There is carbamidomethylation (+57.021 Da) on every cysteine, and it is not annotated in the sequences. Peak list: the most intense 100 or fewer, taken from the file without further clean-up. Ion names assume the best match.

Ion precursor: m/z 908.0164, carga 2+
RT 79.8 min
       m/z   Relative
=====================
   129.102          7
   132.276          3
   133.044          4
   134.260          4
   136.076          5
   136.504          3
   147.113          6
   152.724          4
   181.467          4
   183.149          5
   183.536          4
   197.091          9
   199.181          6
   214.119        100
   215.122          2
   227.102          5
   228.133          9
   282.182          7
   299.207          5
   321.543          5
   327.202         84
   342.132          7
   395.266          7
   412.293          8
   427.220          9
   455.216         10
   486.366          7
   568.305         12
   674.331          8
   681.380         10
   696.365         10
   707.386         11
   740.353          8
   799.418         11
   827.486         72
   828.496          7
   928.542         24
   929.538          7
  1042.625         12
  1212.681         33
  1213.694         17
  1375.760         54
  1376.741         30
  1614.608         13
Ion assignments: y1 = 147.113, y4 = 486.366, y7 = 827.486, y8 = 928.542, y11 = 1212.681, b2 = 214.119, b3 = 327.202, y1-18 = 129.102, b2-17 = 197.091, a3 = 299.207, PE internal = 227.102, NL internal = 228.133, PED internal = 342.132, PEDI internal = 455.216, PEDILL internal = 681.380, imm. Y = 136.076, b2 13C = 215.122, y7 13C = 828.496, y8 13C = 929.538, y11 13C = 1213.694
Best match: VNLIYGNLTPEDILLK (prob. 0.99)
PTMs: none; Monoisotopic mass: 1814.0190 Da; Mass error: -0.4 ppm; Intensity explained: 64%; From protein: NADH-cytochrome b5 reductase 2 (MCR1, Q59M70); Position in protein: 191-206; Species: Candida albicans; Observed mass: 1814.018 Da; Residues the ladder does not order: V1-N2, I4-Y5, G6-L8, P10-D12

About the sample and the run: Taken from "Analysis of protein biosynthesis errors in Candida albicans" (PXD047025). The sample is from Candida albicans. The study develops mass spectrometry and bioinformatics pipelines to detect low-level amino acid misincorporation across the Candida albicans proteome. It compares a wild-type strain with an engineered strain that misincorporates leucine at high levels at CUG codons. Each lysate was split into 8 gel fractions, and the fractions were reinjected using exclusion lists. Conditions of this sample: strain: T0; genotype: wild type; material: cells; medium: YPD; time: exponential phase (OD 1.0-1.5). Proteolysis: trypsin. Run on Q Exactive.